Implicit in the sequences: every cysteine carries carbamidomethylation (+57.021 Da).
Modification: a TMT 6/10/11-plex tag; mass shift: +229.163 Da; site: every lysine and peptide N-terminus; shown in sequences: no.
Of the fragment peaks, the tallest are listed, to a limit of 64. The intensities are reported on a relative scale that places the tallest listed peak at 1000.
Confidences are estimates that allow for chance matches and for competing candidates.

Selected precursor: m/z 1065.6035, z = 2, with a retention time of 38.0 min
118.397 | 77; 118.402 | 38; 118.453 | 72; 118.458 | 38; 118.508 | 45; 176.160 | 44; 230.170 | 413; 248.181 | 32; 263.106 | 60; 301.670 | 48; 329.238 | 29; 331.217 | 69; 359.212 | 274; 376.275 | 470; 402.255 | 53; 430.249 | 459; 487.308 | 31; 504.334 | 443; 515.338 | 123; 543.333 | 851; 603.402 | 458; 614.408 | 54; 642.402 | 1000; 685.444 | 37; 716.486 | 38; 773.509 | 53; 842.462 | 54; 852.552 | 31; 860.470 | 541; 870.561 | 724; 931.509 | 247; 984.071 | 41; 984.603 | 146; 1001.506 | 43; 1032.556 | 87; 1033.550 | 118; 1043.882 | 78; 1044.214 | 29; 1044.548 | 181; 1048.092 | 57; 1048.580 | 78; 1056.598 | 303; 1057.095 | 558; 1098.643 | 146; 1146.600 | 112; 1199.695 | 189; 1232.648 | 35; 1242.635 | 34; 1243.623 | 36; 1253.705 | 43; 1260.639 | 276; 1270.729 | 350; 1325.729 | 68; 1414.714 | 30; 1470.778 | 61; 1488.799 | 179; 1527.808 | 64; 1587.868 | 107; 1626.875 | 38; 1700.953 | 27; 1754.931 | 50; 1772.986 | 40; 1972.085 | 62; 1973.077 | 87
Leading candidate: EAIVW[Dioxidation]ATNNPGIVQK
Posterior probability: 90%
Mods: dioxidation on W5
Elemental formula: C90[13C]8H158N22[15N]2O28
Calculated mass: 2129.1886 Da
Error: +1.8 ppm
Matched intensity: 87%
Cleavages seen: 14 of 14
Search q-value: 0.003
From protein: ABC transporter substrate-binding protein (DQK91_19555, A0A6P1ZEQ2)
Residues: 292-306
Peak assignments:
- b_4, 642.402
- b_3, 543.333
- y_6, 870.561
- p-17^2, 1057.095
- b_5, 860.470
- y_1, 376.275
- b_2, 430.249
- y_3, 603.402
- y_2, 504.334
- whole tag, 230.170
- y_10, 1270.729
- p-18^2, 1056.598
- b_9, 1260.639
- b_1, 359.212
- b_6, 931.509
- y_9, 1199.695
- y_11, 1488.799
- y_7, 984.603
- y_8, 1098.643
- a_3, 515.338
- b_8, 1146.600
- y_12, 1587.868
- b_7, 1032.556
- a_1, 331.217
- b_12, 1527.808
- y_11-18, 1470.778
- b_5-18, 842.462
- a_4, 614.408
- a_2, 402.255
- y_5, 773.509
- b_14, 1754.931
- y_10-17, 1253.705
- y_4, 716.486
- b_13, 1626.875
- b_9-17, 1243.623
- a_9, 1232.648
- b_9-18, 1242.635
- y_2-17, 487.308
- b_11, 1414.714
- y_13, 1700.953

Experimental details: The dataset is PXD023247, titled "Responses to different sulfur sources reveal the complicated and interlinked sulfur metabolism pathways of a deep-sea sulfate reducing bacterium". Sample origin: Oceanidesulfovibrio marinus. The sample: run type: fraction series; strain: CS1; material: cells. Digestion protease: trypsin. Instrument used: Q Exactive Plus. Fragmentation used: HCD.